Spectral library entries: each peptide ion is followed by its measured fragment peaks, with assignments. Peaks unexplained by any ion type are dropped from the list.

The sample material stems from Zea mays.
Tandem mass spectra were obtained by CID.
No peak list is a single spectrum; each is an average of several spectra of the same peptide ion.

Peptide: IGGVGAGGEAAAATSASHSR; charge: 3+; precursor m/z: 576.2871
(745.347,1000) y7,(816.385,901) y8,(887.422,768) y9,(700.817,755) y16^2+,(958.460,658) y10,
(644.301,577) y6,(807.369,521) y19^2+,(1029.492,456) y11,(557.271,375) y5,(636.793,284) y14^2+,
(798.367,221) y8-H2O,(769.377,204) b10,(840.411,201) b11,(486.231,187) y4,(778.865,171) y18^2+,
(698.333,162) b9,(691.818,155) y16-H2O^2+,(727.335,155) y7-H2O,(228.130,150) b3,(751.366,138) b10-H2O,
(515.249,124) y11^2+,(728.310,120) y7-NH3,(628.264,119) y14-NH3^2+,(672.302,115) y15^2+,(750.354,109) y17^2+,
(680.319,109) b9-H2O,(487.241,108) y4 isotope,(911.451,107) b12,(869.404,96) y9-H2O,(627.784,90) y14-H2O^2+,
(444.216,80) y9^2+,(455.253,77) b6
Estimated probability: 0.99

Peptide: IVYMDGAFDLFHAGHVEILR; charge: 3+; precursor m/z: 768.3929
(1045.996,1000) y18^2+,(898.945,783) y16^2+,(964.464,619) y17^2+,(841.432,412) y15^2+,(823.469,270) y7,
(1031.561,255) y9,(894.505,247) y8,(376.217,228) b3,(777.402,192) y13^2+,(697.665,157) y18^3+,
(1095.527,144) y19^2+,(703.870,143) y12^2+,(410.134,137) int. YMD,(1178.630,122) y10,(812.922,113) y14^2+,
(516.283,102) y9^2+,(213.158,96) b2,(530.319,95) y4,(646.857,90) y11^2+ isotope,(629.387,90) y5,
(646.357,85) y11^2+,(622.279,79) b5,(766.445,75) y6,(589.814,70) y10^2+,(185.161,67) a2
Estimated probability: 0.99